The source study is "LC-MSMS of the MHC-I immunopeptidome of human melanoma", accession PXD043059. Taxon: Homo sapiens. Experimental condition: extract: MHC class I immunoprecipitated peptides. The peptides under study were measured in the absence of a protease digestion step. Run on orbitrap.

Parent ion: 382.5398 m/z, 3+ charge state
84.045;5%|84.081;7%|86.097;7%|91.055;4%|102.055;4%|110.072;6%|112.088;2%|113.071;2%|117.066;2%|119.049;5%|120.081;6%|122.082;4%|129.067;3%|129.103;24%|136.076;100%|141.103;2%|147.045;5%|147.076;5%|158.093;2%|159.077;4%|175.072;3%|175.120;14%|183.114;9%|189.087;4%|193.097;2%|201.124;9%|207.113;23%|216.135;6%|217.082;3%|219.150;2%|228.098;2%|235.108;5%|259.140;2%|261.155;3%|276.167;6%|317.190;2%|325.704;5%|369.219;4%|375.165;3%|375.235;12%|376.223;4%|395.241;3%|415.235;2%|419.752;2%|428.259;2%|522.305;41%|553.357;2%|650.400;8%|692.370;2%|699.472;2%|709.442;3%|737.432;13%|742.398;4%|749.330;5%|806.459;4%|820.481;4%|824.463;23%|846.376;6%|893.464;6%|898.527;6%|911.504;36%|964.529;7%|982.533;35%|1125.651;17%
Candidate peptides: {"YASSSKFVTR": "90%"}
Molecular formula: C51H80N14O16
Mass error: +8.6 ppm
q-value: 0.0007
Labelled peaks: 136.076 = Imm-Y | 522.305 = y4 | 911.504 = y8 | 982.533 = y9 | 207.113 = a2 | 824.463 = y7 | 175.120 = y1 | 737.432 = y6 | 375.235 = y3 | 183.114 = VT-H2O internal | 201.124 = VT internal | 650.400 = y5 | 84.081 = Imm-K-NH3 | 964.529 = y9-H2O | 276.167 = y2 | 216.135 = SK internal | 120.081 = Imm-F | 325.704 = y5++ | 235.108 = b2 | 147.076 = SS-CO internal | 369.219 = y6++ | 159.077 = AS internal | 806.459 = y7-H2O | 175.072 = SS internal | 112.088 = Imm-R-NH3 | 259.140 = y2-NH3 | 317.190 = y5-NH3++ | 158.093 = y1-NH3